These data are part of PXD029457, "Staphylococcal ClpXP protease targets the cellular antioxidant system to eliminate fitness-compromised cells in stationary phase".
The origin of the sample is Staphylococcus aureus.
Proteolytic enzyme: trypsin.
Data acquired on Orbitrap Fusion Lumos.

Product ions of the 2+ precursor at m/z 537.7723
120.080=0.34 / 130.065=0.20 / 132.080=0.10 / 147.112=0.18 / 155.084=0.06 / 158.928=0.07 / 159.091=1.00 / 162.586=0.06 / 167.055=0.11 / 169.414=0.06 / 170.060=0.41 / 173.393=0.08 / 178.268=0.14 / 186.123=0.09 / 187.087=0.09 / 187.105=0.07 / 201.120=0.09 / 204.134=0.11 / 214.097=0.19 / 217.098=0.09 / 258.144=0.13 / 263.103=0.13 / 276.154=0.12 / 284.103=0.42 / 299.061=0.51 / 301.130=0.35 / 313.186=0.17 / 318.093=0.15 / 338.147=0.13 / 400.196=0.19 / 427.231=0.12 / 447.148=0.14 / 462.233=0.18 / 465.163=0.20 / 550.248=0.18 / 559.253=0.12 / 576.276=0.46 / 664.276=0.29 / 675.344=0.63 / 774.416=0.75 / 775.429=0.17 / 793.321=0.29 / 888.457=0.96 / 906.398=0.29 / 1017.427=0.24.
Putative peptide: WNVVNWEK, 99%
PTMs: none; Formula: C51H71N13O13; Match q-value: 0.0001; Source protein: Superoxide dismutase [Mn/Fe] 1 (sodA, P0A0J1); Organism: Staphylococcus aureus; Neutral mass: 1073.530 Da; Peptide ends: one end was not made by the enzyme; Order not fixed by the main ion series: none
Peak labels: 147.112 y1+, 159.091 immonium W, 258.144 y2-H2O+, 276.154 y2+, 284.103 b2-NH3+, 301.130 b2+, 313.186 NVV internal, 400.196 b3+, 427.231 NVVN internal, 462.233 y3+, 559.253 y4-NH3+, 576.276 y4+, 675.344 y5+, 774.416 y6+, 888.457 y7+